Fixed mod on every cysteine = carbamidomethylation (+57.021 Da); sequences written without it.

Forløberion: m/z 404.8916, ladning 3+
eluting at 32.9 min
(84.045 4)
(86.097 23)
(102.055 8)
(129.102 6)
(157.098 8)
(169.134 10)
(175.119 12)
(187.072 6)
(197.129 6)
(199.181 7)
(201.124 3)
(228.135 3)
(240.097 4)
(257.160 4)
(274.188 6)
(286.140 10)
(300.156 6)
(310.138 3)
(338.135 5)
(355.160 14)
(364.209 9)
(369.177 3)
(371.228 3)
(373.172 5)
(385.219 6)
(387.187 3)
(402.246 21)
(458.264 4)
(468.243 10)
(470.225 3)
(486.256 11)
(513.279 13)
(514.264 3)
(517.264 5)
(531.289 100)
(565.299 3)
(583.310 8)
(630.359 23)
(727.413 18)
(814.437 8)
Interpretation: VGEISPVEQVR - confident, 99%
Modifications: none; Elemental formula: C52H89N15O18; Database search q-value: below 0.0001; Protein: Peptidase A1 domain-containing protein (SMACR_07843, A0A8S8ZLD4); Location: 474-484; Organism: Sordaria macrospora; Order taken from the database: V1-G2
Identified fragments: [(84.045, "imm(E-H2O)"), (86.097, "imm(L/I)"), (102.055, "imm(E)"), (129.102, "a2"), (157.098, "b2"), (169.134, "internal PV-CO"), (175.119, "y1"), (187.072, "internal GE"), (197.129, "internal PV"), (201.124, "internal IS"), (228.135, "internal QV"), (257.160, "y2-NH3"), (274.188, "y2"), (286.140, "b3"), (300.156, "internal GEI"), (364.209, "y6²⁺"), (385.219, "y3-NH3"), (387.187, "internal GEIS"), (402.246, "y3"), (458.264, "a5"), (468.243, "b5-H2O"), (486.256, "b5"), (513.279, "y4-H2O"), (514.264, "y4-NH3"), (531.289, "y4"), (565.299, "b6-H2O"), (583.310, "b6"), (630.359, "y5"), (727.413, "y6"), (814.437, "y7")]

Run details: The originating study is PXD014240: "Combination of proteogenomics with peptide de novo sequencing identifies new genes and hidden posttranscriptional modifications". This one is from Sordaria macrospora. Sample details: strain: R19027 (wild type); genotype: wild type; genome: PRJNA391581; material: mycelium; time: 7 days; medium: BMM liquid medium; method: trypsin digestion, pH 8. For digestion, trypsin was used.